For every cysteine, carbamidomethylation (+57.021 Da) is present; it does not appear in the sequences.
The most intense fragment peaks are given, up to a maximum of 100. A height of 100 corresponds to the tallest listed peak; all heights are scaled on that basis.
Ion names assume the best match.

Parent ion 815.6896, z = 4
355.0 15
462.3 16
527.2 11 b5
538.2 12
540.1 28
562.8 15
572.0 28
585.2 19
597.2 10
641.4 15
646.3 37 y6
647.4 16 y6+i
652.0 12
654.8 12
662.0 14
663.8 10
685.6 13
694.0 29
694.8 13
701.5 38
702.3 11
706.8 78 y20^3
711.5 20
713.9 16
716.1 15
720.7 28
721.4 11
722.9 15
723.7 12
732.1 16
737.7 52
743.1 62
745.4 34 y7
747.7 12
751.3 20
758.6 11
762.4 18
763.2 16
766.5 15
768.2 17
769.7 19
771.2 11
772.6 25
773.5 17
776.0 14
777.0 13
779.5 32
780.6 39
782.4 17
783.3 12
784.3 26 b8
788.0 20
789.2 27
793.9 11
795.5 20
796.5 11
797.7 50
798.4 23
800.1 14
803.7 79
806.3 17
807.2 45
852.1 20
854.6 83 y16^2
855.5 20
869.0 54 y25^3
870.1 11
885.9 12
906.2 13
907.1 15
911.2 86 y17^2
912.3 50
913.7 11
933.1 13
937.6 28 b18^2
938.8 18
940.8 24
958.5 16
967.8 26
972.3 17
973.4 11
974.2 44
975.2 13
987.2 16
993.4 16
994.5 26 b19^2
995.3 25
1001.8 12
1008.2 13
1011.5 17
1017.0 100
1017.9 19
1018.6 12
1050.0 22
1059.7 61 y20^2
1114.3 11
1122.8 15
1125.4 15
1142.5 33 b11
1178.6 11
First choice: VIENAEGARTTPSIIAYSNDGEILVGQSAKR
Estimated probability: 99%
Modifications: none | Molecular formula: C139H231N41O49 | Theoretical neutral mass: 3258.6844 Da | Mass error: +13.7 ppm | Neutral mass: 3258.729 Da | Stretches of unproven order: V1-A5, G7-A8, R9-T11, P12-I14, A16-S18, D20-L24, G26-R31

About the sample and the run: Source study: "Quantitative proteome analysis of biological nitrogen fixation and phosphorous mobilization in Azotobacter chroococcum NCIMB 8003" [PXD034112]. Digestion protease: trypsin. Acquisition details: instrument Orbitrap Fusion, fragmentation CID. Low-resolution MS/MS; allow 0.5 m/z on fragment masses.